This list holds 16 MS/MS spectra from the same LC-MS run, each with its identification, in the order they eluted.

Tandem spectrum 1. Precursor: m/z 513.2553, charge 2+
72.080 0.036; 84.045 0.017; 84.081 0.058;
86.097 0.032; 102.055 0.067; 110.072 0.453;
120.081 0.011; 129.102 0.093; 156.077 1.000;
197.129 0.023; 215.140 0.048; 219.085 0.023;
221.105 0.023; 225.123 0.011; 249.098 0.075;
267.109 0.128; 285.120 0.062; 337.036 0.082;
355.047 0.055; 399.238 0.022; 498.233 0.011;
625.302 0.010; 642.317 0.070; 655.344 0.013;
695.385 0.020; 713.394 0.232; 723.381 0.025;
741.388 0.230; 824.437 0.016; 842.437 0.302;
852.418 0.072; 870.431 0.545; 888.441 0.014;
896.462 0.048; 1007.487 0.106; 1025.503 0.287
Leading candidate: EIREGGVEH, probability 0.99
Intensity explained: 86%
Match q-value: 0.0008
What each peak is:
- y1, 156.077
- y2, 285.120
- y4++, 221.105
- y5, 498.233
- y8, 896.462
- b3, 399.238
- b6, 642.317
- b7, 741.388
- b8, 870.431
- y2-H2O, 267.109
- b2-H2O, 225.123
- b6-NH3, 625.302
- b7-H2O, 723.381
- b8-H2O, 852.418
- a1, 102.055
- a2, 215.140
- a7, 713.394
- a8, 842.437
- parent, 1025.503
- imm V, 72.080
- imm E-H2O, 84.045
- imm L/I, 86.097
- imm H, 110.072

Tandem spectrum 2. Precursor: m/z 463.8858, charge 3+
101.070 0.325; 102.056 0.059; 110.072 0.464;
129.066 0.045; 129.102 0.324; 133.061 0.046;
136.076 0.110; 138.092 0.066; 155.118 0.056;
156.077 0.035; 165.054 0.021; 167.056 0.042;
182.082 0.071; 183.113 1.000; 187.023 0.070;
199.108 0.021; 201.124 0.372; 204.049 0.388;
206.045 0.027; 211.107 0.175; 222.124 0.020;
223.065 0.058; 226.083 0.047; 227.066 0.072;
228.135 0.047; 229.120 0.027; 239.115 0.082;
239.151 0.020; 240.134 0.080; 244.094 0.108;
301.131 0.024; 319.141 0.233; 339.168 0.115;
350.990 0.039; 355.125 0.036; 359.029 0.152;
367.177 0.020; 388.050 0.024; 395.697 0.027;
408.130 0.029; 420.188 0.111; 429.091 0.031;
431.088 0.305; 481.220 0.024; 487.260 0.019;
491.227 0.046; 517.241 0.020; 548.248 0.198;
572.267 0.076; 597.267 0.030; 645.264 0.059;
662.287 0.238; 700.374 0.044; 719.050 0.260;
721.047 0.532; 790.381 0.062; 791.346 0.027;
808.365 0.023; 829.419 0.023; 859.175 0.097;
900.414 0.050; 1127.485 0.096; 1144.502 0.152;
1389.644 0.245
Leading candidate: EVQDQKNGATHY, probability 0.99
Intensity explained: 42%
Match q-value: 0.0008
What each peak is:
- y1, 182.082
- y2, 319.141
- y3, 420.188
- y4, 491.227
- y5, 548.248
- y6, 662.287
- y7, 790.381
- y7++, 395.697
- y9++, 517.241
- b2, 229.120
- y2-H2O, 301.131
- y6-NH3, 645.264
- y10-NH3, 1144.502
- y10-H2O++, 572.267
- b2-H2O, 211.107
- b3-H2O, 339.168
- a1, 102.056
- a2, 201.124
- parent, 1389.644
- int GATH, 367.177
- imm Q, 101.070
- imm H, 110.072
- imm Y, 136.076

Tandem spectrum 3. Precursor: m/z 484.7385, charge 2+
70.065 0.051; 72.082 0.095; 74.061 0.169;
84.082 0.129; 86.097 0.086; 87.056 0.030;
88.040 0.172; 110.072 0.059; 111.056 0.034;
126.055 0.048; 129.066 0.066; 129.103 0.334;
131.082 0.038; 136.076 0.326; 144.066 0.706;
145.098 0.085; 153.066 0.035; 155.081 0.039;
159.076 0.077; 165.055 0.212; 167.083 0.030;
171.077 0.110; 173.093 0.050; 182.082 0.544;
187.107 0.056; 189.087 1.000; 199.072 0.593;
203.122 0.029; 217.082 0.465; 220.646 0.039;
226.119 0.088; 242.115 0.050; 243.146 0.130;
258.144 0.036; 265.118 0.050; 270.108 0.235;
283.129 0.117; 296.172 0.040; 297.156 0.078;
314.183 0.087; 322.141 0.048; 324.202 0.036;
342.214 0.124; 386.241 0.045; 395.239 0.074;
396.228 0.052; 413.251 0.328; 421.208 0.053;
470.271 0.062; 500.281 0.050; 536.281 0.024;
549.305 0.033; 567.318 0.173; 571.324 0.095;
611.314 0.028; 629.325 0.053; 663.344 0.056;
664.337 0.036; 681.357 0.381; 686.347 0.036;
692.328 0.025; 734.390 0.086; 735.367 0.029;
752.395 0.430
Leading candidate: DTANKVGTY, probability 0.99
Intensity explained: 71%
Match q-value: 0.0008
What each peak is:
- y1, 182.082
- y2, 283.129
- y5, 567.318
- y6, 681.357
- y7, 752.395
- b2, 217.082
- b6, 629.325
- b7, 686.347
- y2-H2O, 265.118
- y3-H2O, 322.141
- y4-H2O, 421.208
- y5-H2O, 549.305
- y6-H2O, 663.344
- y6-NH3, 664.337
- y7-H2O, 734.390
- y7-NH3, 735.367
- b2-H2O, 199.072
- b3-H2O, 270.108
- b6-H2O, 611.314
- a1, 88.040
- a2, 189.087
- int GT-CO, 131.082
- int TA-CO, 145.098
- int TA-H2O, 155.081
- int GT, 159.076
- int TA, 173.093
- int NK, 243.146
- int VGT, 258.144
- int ANK, 314.183
- int NKV, 342.214
- int KVGT, 386.241
- int ANKV, 413.251
- imm V, 72.082
- imm T, 74.061
- imm K-NH3, 84.082
- imm N, 87.056
- imm Y, 136.076

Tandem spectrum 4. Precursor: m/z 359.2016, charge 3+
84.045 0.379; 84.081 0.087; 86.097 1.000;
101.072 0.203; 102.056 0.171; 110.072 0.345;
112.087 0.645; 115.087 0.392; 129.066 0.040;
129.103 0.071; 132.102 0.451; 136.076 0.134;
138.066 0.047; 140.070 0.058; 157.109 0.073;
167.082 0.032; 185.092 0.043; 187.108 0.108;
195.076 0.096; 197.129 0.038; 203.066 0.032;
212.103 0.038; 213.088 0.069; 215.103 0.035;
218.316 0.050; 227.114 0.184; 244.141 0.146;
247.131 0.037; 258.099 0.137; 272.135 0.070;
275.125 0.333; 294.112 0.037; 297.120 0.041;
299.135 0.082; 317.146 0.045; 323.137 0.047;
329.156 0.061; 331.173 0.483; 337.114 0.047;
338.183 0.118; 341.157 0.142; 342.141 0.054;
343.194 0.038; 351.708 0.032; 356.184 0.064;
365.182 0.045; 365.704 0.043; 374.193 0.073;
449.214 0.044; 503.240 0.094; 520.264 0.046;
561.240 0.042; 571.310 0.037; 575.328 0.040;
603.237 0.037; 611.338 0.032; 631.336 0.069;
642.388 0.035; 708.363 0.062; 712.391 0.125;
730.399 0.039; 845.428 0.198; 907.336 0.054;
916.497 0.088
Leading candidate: HHVEKVDVL, probability 0.99
Intensity explained: 45%
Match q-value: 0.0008
What each peak is:
- y1, 132.102
- y6++, 351.708
- b2, 275.125
- b2++, 138.066
- b3, 374.193
- b4, 503.240
- b5, 631.336
- b6, 730.399
- b6++, 365.704
- b7, 845.428
- y6-NH3++, 343.194
- b3-H2O, 356.184
- b6-H2O, 712.391
- a2, 247.131
- imm E-H2O, 84.045
- imm K-NH3, 84.081
- imm L/I, 86.097
- imm E, 102.056
- imm H, 110.072

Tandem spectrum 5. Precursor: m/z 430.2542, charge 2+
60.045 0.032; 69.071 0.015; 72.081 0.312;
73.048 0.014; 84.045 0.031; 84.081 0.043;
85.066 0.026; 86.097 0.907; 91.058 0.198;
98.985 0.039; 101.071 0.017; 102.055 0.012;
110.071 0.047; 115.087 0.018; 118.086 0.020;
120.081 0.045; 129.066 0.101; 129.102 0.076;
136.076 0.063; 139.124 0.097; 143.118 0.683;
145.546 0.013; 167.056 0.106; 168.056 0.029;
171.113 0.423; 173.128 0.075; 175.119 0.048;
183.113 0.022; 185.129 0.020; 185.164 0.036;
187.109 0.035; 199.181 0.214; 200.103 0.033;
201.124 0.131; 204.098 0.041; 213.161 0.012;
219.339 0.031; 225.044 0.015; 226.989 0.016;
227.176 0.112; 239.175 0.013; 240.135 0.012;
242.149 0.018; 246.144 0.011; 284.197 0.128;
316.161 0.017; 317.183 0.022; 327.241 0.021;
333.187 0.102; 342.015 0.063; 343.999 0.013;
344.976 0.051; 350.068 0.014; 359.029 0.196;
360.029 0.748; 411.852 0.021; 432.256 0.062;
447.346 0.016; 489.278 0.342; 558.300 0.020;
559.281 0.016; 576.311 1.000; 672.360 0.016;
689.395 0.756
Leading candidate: AVISGVGTR, probability 0.99
Intensity explained: 65%
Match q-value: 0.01
What each peak is:
- y1, 175.119
- y3, 333.187
- y4, 432.256
- y5, 489.278
- y6, 576.311
- y7, 689.395
- b2, 171.113
- b3, 284.197
- y3-NH3, 316.161
- y6-H2O, 558.300
- y6-NH3, 559.281
- a2, 143.118
- int IS-CO, 173.128
- int IS-H2O, 183.113
- int VI-CO, 185.164
- int IS, 201.124
- int VI, 213.161
- imm S, 60.045
- imm V, 72.081
- imm L/I, 86.097

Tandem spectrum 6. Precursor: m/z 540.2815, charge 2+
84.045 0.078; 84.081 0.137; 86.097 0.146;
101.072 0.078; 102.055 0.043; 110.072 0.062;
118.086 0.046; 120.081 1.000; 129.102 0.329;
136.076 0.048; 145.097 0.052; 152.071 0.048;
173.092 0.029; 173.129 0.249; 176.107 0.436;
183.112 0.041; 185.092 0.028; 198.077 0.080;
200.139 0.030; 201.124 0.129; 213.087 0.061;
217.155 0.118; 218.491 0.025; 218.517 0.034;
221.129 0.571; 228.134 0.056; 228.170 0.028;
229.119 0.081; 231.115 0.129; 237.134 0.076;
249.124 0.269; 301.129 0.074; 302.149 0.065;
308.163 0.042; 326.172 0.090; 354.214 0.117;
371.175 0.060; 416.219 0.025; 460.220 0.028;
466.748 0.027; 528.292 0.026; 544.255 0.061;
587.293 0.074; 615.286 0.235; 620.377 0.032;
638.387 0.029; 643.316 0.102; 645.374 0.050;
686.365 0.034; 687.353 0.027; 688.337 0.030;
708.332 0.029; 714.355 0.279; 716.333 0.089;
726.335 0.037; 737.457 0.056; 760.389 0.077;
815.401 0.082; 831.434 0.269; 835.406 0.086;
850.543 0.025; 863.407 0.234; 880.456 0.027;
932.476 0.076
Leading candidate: FTADKYHVV, probability 0.99
Intensity explained: 52%
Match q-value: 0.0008
What each peak is:
- y1, 118.086
- y2, 217.155
- y3, 354.214
- y5, 645.374
- y7, 831.434
- y7++, 416.219
- y8, 932.476
- y8++, 466.748
- b2, 249.124
- b7, 863.407
- b2-H2O, 231.115
- b3-H2O, 302.149
- b6-H2O, 708.332
- a2, 221.129
- a7, 835.406
- int TA-CO, 145.097
- int TA, 173.092
- int HV, 237.134
- int YH, 301.129
- int KYHV, 528.292
- int DKYH, 544.255
- imm K-NH3, 84.081
- imm H, 110.072
- imm F, 120.081
- imm Y, 136.076

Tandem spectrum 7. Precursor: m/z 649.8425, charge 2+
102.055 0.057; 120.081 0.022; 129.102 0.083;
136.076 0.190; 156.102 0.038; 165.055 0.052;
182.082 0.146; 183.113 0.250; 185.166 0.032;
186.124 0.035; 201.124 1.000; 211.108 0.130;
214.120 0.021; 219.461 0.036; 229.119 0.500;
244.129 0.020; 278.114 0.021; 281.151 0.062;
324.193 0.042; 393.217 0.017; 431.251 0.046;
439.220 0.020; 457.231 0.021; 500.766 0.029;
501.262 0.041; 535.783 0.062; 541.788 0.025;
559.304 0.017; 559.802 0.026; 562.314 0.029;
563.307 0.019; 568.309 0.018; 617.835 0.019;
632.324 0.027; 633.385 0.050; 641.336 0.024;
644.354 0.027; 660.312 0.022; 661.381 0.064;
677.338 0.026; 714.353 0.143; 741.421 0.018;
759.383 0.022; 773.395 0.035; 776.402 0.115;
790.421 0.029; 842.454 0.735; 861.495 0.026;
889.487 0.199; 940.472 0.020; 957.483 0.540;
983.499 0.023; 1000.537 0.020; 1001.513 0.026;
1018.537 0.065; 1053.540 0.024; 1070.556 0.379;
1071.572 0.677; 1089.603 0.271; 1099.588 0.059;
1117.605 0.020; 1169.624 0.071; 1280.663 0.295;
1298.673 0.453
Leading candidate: EVLDKRYNVY, probability 0.99
Intensity explained: 70%
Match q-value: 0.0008
What each peak is:
- y1, 182.082
- y2, 281.151
- y5, 714.353
- y6, 842.454
- y7, 957.483
- y8, 1070.556
- y8++, 535.783
- y9, 1169.624
- b2, 229.119
- b4, 457.231
- b6, 741.421
- b8, 1018.537
- b9, 1117.605
- b9++, 559.304
- y8-NH3, 1053.540
- b2-H2O, 211.108
- b3-H2O, 324.193
- b4-H2O, 439.220
- b5-NH3, 568.309
- b8-H2O, 1000.537
- b8-NH3, 1001.513
- b8-H2O++, 500.766
- b8-NH3++, 501.262
- b9-H2O, 1099.588
- a1, 102.055
- a2, 201.124
- a9, 1089.603
- parent-NH3++, 641.336
- parent, 1298.673
- int NV-CO, 186.124
- int NV, 214.120
- int DK, 244.129
- int YN, 278.114
- int KRYN, 562.314
- imm Y, 136.076

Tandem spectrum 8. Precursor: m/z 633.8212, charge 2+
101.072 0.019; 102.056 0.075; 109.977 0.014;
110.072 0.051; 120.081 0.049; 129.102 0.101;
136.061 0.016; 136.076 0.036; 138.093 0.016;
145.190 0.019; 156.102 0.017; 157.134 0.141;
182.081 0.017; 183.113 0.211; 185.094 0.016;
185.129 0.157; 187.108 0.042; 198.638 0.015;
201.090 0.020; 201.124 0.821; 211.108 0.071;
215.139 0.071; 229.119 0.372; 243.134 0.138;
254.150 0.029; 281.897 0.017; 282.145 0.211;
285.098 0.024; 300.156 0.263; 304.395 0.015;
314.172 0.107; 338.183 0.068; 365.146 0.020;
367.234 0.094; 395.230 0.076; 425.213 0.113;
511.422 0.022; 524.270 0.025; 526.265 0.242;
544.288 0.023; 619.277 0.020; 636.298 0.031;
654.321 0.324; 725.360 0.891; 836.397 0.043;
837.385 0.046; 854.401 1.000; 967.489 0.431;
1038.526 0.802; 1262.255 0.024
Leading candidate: EVALEAQTSRY, probability 0.99
Intensity explained: 88%
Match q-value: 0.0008
What each peak is:
- y1, 182.081
- y2, 338.183
- y3, 425.213
- y4, 526.265
- y5, 654.321
- y6, 725.360
- y7, 854.401
- y8, 967.489
- y9, 1038.526
- b2, 229.119
- b3, 300.156
- y7-H2O, 836.397
- y7-NH3, 837.385
- b2-H2O, 211.108
- b3-H2O, 282.145
- b4-H2O, 395.230
- b5-H2O, 524.270
- a1, 102.056
- a2, 201.124
- int AL-CO, 157.134
- int AL, 185.129
- int LE-CO, 215.139
- int LE, 243.134
- int ALE, 314.172
- imm Q, 101.072
- imm Y, 136.076

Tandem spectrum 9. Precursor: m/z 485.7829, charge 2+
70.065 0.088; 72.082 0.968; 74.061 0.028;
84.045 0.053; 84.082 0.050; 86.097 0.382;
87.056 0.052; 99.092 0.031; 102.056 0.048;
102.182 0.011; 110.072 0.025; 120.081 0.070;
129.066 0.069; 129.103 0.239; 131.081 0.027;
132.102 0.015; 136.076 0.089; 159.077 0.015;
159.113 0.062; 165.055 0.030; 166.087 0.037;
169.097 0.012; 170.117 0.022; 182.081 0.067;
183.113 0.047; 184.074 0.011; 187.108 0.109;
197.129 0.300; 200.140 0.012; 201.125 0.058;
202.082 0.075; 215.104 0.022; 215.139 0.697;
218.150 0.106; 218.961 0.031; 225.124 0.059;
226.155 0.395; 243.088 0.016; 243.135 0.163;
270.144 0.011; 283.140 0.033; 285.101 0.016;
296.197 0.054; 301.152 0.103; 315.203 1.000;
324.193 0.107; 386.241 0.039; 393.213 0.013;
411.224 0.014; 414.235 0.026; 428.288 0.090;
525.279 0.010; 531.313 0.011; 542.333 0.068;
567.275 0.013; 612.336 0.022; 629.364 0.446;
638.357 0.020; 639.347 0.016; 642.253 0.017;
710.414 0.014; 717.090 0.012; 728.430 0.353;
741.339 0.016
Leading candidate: EIVSNIPKA, probability 0.99
Intensity explained: 80%
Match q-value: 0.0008
What each peak is:
- y2, 218.150
- y3, 315.203
- y4, 428.288
- y5, 542.333
- y6, 629.364
- y7, 728.430
- b2, 243.135
- y2-H2O, 200.140
- y2-NH3, 201.125
- y6-NH3, 612.336
- b2-H2O, 225.124
- b3-H2O, 324.193
- b4-H2O, 411.224
- b6-H2O, 638.357
- a1, 102.056
- a2, 215.139
- int VS-CO, 159.113
- int VS-H2O, 169.097
- int SN-H2O, 184.074
- int VS, 187.108
- int SN, 202.082
- int PK, 226.155
- int VSN-H2O, 283.140
- int VSN, 301.152
- int IVSN, 414.235
- imm P, 70.065
- imm V, 72.082
- imm E-H2O, 84.045
- imm K-NH3, 84.082
- imm L/I, 86.097
- imm N, 87.056

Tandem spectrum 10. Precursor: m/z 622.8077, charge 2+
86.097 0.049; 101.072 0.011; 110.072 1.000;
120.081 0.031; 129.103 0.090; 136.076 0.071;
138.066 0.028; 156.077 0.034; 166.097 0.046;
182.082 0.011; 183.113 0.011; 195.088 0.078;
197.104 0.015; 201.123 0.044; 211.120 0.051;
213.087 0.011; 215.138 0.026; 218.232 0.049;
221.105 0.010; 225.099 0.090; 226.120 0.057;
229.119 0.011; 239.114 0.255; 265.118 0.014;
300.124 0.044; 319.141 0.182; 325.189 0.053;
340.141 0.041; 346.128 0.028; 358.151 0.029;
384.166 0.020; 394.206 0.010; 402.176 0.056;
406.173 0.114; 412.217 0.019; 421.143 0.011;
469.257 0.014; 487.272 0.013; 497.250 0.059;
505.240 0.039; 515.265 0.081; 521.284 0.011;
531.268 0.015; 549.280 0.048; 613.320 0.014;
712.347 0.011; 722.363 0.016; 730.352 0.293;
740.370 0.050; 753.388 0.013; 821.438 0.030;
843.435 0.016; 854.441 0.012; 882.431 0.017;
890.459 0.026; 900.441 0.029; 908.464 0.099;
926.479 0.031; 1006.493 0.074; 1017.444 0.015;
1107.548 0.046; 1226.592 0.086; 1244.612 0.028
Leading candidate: HTYLPQVSHY, probability 0.99
Intensity explained: 77%
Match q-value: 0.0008
What each peak is:
- y1, 182.082
- y2, 319.141
- y3, 406.173
- y4, 505.240
- y6, 730.352
- y7, 843.435
- y8, 1006.493
- y9, 1107.548
- b2, 239.114
- b3, 402.176
- b4, 515.265
- b6, 740.370
- b8, 926.479
- y6-H2O, 712.347
- b2-H2O, 221.105
- b3-H2O, 384.166
- b4-H2O, 497.250
- b6-H2O, 722.363
- b7-H2O, 821.438
- b8-H2O, 908.464
- a2, 211.120
- parent, 1244.612
- int SH-CO, 197.104
- int SH, 225.099
- int PQ, 226.120
- int TY, 265.118
- int PQV, 325.189
- int PQVS, 412.217
- int PQVSH, 549.280
- imm L/I, 86.097
- imm Q, 101.072
- imm H, 110.072
- imm Y, 136.076

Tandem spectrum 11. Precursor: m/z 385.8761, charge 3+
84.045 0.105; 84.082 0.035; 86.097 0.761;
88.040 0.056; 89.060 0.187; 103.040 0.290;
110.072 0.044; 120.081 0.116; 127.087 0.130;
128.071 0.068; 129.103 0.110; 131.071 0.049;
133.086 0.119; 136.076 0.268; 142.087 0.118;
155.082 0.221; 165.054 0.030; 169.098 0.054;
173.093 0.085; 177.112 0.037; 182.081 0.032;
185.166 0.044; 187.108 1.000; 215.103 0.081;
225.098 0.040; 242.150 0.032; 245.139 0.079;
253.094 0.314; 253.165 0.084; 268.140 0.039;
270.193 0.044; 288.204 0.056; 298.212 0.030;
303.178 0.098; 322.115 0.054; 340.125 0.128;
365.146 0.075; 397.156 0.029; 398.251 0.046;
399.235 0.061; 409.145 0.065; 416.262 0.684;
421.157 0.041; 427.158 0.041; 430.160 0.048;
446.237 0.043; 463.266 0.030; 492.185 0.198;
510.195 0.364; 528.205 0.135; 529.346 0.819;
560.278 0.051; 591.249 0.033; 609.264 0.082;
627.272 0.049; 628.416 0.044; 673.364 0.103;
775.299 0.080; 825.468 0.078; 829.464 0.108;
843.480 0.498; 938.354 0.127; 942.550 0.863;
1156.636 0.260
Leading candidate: DHSSTVLQRL, probability 0.99
Intensity explained: 40%
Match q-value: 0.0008
What each peak is:
- y2, 288.204
- y3, 416.262
- y4, 529.346
- y5, 628.416
- b2, 253.094
- b3, 340.125
- b4, 427.158
- b5, 528.205
- b6, 627.272
- y2-H2O, 270.193
- y3-H2O, 398.251
- y3-NH3, 399.235
- b3-H2O, 322.115
- b4-H2O, 409.145
- b5-H2O, 510.195
- b6-H2O, 609.264
- a1, 88.040
- a2, 225.098
- imm Q-NH3, 84.045
- imm L/I, 86.097
- imm H, 110.072

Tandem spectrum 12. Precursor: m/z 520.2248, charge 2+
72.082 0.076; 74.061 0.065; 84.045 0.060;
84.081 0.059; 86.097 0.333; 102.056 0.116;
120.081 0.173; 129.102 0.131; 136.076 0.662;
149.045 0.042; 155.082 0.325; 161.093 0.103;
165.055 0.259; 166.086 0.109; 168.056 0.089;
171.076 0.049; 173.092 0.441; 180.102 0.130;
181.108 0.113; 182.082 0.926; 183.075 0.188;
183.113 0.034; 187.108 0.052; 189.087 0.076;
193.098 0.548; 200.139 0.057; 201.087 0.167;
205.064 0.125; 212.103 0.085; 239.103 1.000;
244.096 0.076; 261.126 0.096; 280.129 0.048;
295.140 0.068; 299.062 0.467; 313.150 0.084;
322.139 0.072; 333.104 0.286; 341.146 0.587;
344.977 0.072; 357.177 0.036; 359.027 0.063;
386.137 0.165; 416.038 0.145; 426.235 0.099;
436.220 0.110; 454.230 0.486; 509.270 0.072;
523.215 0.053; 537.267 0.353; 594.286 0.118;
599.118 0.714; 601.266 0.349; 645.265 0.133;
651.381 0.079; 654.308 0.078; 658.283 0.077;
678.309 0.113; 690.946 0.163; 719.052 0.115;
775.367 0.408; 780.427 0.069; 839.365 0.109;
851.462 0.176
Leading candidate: EAPGGELM(ox)GY, probability 0.90
Intensity explained: 51%
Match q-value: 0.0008
What each peak is:
- y1, 182.082
- y2, 239.103
- y3, 386.137
- y8, 839.365
- b2, 201.087
- b7, 654.308
- y3-CH4SO, 322.139
- y7-CH4SO, 678.309
- y8-CH4SO, 775.367
- b2-H2O, 183.075
- b3-H2O, 280.129
- b6-H2O, 523.215
- a1, 102.056
- a2, 173.092
- int PGG, 212.103
- int PGGE, 341.146
- int GGEL, 357.177
- int PGGEL, 454.230
- int PGGELM(ox), 601.266
- imm E-H2O, 84.045
- imm L/I, 86.097
- imm Y, 136.076

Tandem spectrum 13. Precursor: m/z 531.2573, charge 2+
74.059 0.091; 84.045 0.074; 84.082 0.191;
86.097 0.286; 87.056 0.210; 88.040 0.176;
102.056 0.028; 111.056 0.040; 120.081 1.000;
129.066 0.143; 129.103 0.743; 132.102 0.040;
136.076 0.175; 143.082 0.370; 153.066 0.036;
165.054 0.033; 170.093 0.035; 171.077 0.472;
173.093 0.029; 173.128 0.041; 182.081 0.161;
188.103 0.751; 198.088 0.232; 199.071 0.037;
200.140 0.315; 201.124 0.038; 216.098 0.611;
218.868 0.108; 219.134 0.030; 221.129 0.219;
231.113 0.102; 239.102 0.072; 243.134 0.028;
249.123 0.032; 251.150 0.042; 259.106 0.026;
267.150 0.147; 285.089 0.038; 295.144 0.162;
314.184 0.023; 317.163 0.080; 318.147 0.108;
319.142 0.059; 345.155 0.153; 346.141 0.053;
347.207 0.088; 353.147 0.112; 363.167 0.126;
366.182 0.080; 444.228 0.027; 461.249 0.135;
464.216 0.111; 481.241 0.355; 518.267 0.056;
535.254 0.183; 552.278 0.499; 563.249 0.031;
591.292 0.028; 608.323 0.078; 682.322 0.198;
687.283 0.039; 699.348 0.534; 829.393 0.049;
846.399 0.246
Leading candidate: NTFFAKNGY, probability 0.99
Intensity explained: 67%
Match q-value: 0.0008
What each peak is:
- y1, 182.081
- y2, 239.102
- y3, 353.147
- y4, 481.241
- y5, 552.278
- y6, 699.348
- b2, 216.098
- b3, 363.167
- y4-NH3, 464.216
- y5-NH3, 535.254
- y6-NH3, 682.322
- y7-NH3, 829.393
- b2-H2O, 198.088
- b2-NH3, 199.071
- b3-H2O, 345.155
- b3-NH3, 346.141
- a1, 87.056
- a2, 188.103
- int AK, 200.140
- int TF-CO, 221.129
- int TF-H2O, 231.113
- int TF, 249.123
- int FF-CO, 267.150
- int FF, 295.144
- int AKN, 314.184
- int FAK, 347.207
- int FFA, 366.182
- int FAKN, 461.249
- imm T, 74.059
- imm K-NH3, 84.082
- imm F, 120.081
- imm Y, 136.076

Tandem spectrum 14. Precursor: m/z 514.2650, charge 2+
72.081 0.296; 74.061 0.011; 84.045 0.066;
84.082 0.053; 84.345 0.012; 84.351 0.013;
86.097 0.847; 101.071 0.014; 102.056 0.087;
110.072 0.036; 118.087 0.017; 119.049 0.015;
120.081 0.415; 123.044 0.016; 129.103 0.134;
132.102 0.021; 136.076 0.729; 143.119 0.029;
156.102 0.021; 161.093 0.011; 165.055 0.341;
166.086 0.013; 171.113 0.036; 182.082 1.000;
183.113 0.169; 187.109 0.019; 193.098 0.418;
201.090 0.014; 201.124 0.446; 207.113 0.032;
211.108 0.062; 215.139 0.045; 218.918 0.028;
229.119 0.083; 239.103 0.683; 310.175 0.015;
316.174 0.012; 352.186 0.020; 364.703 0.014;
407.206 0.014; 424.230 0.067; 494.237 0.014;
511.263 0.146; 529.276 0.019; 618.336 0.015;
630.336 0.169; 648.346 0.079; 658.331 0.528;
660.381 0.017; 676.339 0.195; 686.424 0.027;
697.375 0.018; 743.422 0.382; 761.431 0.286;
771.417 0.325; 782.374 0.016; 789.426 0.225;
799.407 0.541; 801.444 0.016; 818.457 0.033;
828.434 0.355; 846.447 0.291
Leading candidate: EVGRSFLGY, probability 0.98
Intensity explained: 78%
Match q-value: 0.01
What each peak is:
- y1, 182.082
- y2, 239.103
- y3, 352.186
- y7, 799.407
- b2, 229.119
- b5, 529.276
- b6, 676.339
- b7, 789.426
- b8, 846.447
- y7-NH3, 782.374
- b2-H2O, 211.108
- b4-H2O, 424.230
- b5-H2O, 511.263
- b6-H2O, 658.331
- b7-H2O, 771.417
- b8-H2O, 828.434
- a1, 102.056
- a2, 201.124
- a6, 648.346
- a7, 761.431
- a8, 818.457
- int LG-CO, 143.119
- int LG, 171.113
- imm V, 72.081
- imm E-H2O, 84.045
- imm L/I, 86.097
- imm F, 120.081
- imm Y, 136.076

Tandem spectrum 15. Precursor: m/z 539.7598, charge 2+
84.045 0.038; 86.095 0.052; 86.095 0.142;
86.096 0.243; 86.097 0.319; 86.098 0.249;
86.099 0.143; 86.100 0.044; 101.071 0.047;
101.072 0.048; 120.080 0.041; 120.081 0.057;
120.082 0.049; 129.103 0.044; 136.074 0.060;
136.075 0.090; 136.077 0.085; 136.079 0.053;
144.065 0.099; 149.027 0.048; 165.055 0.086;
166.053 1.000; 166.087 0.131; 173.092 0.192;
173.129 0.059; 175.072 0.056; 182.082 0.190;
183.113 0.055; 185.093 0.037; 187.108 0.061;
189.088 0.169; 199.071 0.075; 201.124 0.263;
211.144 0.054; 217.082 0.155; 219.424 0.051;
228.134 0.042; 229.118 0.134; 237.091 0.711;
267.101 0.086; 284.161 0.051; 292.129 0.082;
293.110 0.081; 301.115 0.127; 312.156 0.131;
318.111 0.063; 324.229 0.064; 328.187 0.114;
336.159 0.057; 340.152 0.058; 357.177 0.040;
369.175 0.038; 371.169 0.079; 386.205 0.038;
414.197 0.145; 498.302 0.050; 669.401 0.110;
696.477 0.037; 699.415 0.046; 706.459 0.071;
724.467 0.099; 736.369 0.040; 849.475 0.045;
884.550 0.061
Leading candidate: DTIGQDLVAM(ox), probability 0.90
Intensity explained: 45%
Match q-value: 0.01
What each peak is:
- y1, 166.053
- y2, 237.091
- y3, 336.159
- b2, 217.082
- y2-CH4SO, 173.092
- b2-H2O, 199.071
- b3-H2O, 312.156
- b4-H2O, 369.175
- a2, 189.088
- int GQD, 301.115
- int DLV, 328.187
- int QDL, 357.177
- int IGQD, 414.197
- imm Q-NH3, 84.045
- imm L/I, 86.096
- imm Q, 101.071

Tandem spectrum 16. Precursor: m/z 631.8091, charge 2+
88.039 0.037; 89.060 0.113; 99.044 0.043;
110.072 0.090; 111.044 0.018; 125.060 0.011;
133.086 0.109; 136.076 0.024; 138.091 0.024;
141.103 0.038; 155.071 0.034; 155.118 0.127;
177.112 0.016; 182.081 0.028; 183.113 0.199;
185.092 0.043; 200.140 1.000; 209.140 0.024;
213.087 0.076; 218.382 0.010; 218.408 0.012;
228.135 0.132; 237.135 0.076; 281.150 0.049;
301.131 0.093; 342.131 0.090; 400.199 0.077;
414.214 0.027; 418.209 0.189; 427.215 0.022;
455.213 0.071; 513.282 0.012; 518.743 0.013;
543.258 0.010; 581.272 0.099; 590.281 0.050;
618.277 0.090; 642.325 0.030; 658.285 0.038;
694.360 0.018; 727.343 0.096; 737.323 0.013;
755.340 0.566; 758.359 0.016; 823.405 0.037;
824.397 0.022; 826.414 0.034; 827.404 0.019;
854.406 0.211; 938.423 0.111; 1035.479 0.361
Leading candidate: NLPDEIYHVY, probability 0.99
Intensity explained: 72%
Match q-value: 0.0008
What each peak is:
- y1, 182.081
- y2, 281.150
- y3, 418.209
- y4, 581.272
- y5, 694.360
- y6, 823.405
- y7, 938.423
- y8, 1035.479
- b2, 228.135
- y3-H2O, 400.199
- a2, 200.140
- int PD-CO, 185.092
- int HV-CO, 209.140
- int PD, 213.087
- int HV, 237.135
- int YH, 301.131
- int PDE, 342.131
- int IYH, 414.214
- int LPDE, 455.213
- int IYHV, 513.282
- int EIYH, 543.258
- int PDEIY, 618.277
- int PDEIYH, 755.340
- imm D, 88.039
- imm H, 110.072
- imm Y, 136.076

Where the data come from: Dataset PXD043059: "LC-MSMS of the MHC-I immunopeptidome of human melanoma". The specimen is from Homo sapiens. Experimental condition: extract: MHC class I immunoprecipitated peptides. The peptides under study were measured in the absence of a protease digestion step. Note that the instrument was orbitrap.